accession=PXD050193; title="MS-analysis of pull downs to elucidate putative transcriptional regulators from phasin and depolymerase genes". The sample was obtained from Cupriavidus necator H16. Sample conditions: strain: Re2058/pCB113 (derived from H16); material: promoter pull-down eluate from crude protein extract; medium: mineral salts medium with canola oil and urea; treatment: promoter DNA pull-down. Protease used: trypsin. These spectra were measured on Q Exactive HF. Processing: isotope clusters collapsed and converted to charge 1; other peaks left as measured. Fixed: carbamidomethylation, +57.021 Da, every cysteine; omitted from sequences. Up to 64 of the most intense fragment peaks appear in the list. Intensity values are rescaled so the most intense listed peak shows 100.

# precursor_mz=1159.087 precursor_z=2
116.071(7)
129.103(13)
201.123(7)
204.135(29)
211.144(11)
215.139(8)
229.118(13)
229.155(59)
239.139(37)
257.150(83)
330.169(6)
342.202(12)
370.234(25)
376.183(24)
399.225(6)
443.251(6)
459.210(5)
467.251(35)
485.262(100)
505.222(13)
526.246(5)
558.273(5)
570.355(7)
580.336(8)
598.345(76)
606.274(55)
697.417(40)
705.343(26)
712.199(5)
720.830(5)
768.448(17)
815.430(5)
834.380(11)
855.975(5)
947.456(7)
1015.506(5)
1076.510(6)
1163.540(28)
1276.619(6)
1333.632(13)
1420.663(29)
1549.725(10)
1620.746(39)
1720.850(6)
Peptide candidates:
- [Acetyl]-TLIDLVAESGISELEVTEGDGK 90%
PTMs: acetylation on the N-terminus; Matched intensity: 93%; From protein: Biotin carboxyl carrier protein of acetyl-CoA carboxylase (accB, Q0K6X5); Residues: 8-29; Species: Cupriavidus necator; Observed mass: 2316.159 Da
Annotated peaks:
485.262  b(4)
257.150  b(2)
598.345  b(5)
229.155  a(2)
606.274  y(6)
697.417  b(6)
1620.746  y(16)
239.139  b(2)-H2O
467.251  b(4)-H2O
1420.663  y(14)
204.135  y(2)
1163.540  y(11)
705.343  y(7)
370.234  b(3)
376.183  y(4)
768.448  b(7)
229.118  internal ID
1333.632  y(13)
129.103  y(1)-H2O
505.222  y(5)
342.202  internal LID
834.380  y(8)
1549.725  y(15)
580.336  b(5)-H2O
201.123  internal IS
116.071  a(1)
947.456  y(9)
399.225  internal DLVA
1276.619  y(12)
1076.510  y(10)
443.251  internal ISEL
330.169  internal ISE
459.210  internal SELE